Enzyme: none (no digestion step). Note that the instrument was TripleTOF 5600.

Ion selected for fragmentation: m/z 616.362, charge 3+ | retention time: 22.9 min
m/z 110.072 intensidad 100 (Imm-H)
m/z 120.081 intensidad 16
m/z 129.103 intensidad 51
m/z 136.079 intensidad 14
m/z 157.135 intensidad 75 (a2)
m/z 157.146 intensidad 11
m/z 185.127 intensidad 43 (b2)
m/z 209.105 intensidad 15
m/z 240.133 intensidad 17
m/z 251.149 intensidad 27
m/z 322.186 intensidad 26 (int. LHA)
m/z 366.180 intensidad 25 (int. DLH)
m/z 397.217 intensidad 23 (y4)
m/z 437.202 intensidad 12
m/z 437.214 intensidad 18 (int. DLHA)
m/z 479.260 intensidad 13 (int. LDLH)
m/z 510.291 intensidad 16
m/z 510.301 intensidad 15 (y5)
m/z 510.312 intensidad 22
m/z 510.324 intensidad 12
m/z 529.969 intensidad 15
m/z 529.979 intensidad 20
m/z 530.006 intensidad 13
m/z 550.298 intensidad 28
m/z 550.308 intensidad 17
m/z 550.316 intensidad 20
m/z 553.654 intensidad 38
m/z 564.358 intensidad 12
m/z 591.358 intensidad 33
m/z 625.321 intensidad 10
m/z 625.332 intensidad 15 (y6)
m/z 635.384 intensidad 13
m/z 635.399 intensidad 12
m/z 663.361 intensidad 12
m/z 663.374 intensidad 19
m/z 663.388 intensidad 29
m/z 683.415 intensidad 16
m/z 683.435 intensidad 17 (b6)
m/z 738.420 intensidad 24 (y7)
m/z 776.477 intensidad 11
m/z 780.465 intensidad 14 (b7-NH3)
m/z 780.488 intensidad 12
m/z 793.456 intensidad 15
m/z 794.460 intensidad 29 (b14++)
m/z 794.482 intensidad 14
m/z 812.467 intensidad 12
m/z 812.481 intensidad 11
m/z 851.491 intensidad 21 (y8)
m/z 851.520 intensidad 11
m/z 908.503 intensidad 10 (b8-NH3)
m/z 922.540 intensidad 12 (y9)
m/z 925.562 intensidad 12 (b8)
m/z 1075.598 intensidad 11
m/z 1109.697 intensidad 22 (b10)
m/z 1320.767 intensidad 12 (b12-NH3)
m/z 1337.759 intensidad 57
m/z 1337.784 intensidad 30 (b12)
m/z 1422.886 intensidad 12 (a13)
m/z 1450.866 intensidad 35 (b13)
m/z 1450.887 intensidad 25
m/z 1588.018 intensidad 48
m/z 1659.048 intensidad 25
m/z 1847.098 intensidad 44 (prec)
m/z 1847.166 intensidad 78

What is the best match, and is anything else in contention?
1) ALEKKLNQALLDLHALG (near certain, 99%)

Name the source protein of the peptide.
Ferritin light chain (FTL, P02792), residues 102 to 118.